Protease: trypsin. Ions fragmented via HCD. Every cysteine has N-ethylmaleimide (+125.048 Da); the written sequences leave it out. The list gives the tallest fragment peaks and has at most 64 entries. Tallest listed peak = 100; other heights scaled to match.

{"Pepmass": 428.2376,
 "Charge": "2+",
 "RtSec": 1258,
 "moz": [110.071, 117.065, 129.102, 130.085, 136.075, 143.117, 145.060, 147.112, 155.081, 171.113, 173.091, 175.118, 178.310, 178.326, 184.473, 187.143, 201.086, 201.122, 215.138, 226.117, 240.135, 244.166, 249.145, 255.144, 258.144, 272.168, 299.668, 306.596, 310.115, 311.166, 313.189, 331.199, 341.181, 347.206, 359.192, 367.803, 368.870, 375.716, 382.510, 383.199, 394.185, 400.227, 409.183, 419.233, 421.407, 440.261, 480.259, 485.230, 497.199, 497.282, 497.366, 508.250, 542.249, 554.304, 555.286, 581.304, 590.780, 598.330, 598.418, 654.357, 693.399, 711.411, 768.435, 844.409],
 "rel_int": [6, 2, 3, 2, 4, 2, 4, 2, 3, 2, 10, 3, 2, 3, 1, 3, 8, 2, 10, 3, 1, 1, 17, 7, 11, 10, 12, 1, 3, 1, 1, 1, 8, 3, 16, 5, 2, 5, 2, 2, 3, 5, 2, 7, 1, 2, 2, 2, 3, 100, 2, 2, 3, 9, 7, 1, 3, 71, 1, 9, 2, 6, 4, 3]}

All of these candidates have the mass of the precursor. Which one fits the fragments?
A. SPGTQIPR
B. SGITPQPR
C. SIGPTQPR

B = SGITPQPR. The matched b and y ions number 3 for A, 12 for B and 8 for C.

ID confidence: 0.99
Peak annotations:
a2: 117.065
int. GI-CO: 143.117
b2: 145.060
int. GI: 171.113
y1: 175.118
int. IT-CO: 187.143
int. IT: 215.138
int. PQ: 226.117
b3-H2O: 240.135
y4^2+: 249.145
y2-NH3: 255.144
b3: 258.144
y2: 272.168
y5^2+: 299.668
a4: 331.199
b4-H2O: 341.181
y6-H2O^2+: 347.206
b4: 359.192
y7-H2O^2+: 375.716
y3-NH3: 383.199
y3: 400.227
precursor-H2O^2+: 419.233
y4-NH3: 480.259
y4: 497.282
y5-NH3: 581.304
y5: 598.330
y6-H2O: 693.399
y6: 711.411
y7: 768.435